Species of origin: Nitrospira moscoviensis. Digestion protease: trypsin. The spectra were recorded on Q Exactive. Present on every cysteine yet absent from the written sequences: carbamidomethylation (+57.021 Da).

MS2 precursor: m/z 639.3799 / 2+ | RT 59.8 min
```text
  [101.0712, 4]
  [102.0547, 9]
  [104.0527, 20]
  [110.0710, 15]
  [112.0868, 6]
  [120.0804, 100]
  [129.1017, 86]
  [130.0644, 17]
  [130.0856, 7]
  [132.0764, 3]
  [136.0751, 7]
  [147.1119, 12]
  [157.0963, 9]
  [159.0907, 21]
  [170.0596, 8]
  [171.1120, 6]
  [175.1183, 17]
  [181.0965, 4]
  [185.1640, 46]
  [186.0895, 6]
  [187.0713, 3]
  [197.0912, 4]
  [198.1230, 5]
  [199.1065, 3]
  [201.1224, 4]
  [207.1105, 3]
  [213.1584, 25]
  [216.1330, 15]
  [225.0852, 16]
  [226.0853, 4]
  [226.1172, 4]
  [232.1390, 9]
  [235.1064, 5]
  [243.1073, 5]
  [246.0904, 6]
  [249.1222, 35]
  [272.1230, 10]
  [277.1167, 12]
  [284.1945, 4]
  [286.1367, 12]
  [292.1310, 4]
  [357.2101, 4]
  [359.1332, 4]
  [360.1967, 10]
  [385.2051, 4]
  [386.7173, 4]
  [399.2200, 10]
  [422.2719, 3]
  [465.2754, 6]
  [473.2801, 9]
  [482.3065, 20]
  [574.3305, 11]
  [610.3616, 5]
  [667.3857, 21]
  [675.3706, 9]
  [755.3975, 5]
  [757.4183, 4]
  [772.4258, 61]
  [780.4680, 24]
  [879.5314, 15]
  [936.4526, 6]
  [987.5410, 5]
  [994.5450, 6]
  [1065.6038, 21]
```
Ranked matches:
  IVADVLGQPPLR (confidence 99%)
Mods: none
Precursor error: -4.0 ppm
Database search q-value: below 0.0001
Source protein: Bifunctional uridylyltransferase/uridylyl-removing enzyme (glnD, A0A0K2GAR8)
Species: Nitrospira moscoviensis
Residues the ladder does not order: I1-V2, P9-L11
Interpreted peaks:
y1: 175.12
y4: 482.31
y5: 610.36
y6: 667.39
y7: 780.47
y8: 879.53
y10: 1065.60
b2: 213.16
b3: 284.19
b4: 399.22
y4-NH3: 465.28
y11-NH3++: 574.33
a2: 185.16
internal-VAD: 286.14
internal-VADV: 385.21
imm Q: 101.07
imm R-NH3: 112.09